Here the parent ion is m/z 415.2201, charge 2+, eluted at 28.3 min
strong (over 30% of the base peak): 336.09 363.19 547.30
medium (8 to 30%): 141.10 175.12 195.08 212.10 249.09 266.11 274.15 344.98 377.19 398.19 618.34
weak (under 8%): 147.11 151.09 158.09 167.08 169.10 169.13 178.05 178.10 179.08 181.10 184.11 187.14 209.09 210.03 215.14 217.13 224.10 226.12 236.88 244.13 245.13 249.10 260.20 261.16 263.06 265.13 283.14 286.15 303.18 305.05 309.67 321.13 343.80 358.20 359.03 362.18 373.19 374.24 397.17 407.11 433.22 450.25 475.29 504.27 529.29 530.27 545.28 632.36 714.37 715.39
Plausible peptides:
- NPAPFQR (prob. 0.99)
Calculated monoisotopic mass: 828.4242 Da | Precursor error: +1.7 ppm | Intensity explained: 56% | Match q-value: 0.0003 | Protein match: Inter-alpha-trypsin inhibitor heavy chain H5 (Itih5, Q8BJD1) | Organism: Mus musculus
Annotated peaks: int(PA-CO) = 141.10; y1-NH3 = 158.09; int(PA) = 169.10; y1 = 175.12; a2 = 184.11; b2-NH3 = 195.08; b2 = 212.10; int(PF-CO) = 217.13; int(PF) = 245.13; b3-H2O = 265.13; b3-NH3 = 266.11; y4++ = 274.15; b3 = 283.14; y2-NH3 = 286.15; y2 = 303.18; y5++ = 309.67; y6++ = 358.20; b4-H2O = 362.18; int(PFQ) = 373.19; y3-NH3 = 433.22; y3 = 450.25; y4-H2O = 529.29; y4-NH3 = 530.27; y4 = 547.30; y5 = 618.34; y6 = 715.39

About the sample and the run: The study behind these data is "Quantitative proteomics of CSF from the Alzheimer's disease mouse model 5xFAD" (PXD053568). The origin of the sample is Mus musculus. The study tests how amyloid pathology in the 5xFAD Alzheimer's disease mouse model changes the cerebrospinal fluid proteome, using an improved CSF collection method. CSF from 7-month-old 5xFAD mice and wild-type littermates (n = 5 each) was analysed by label-free LC-MS/MS with both data-dependent and data-independent acquisition. Experimental condition: material: cerebrospinal fluid. Peptides were produced with trypsin as the protease. The spectra come from Q Exactive HF, and fragmentation was by HCD.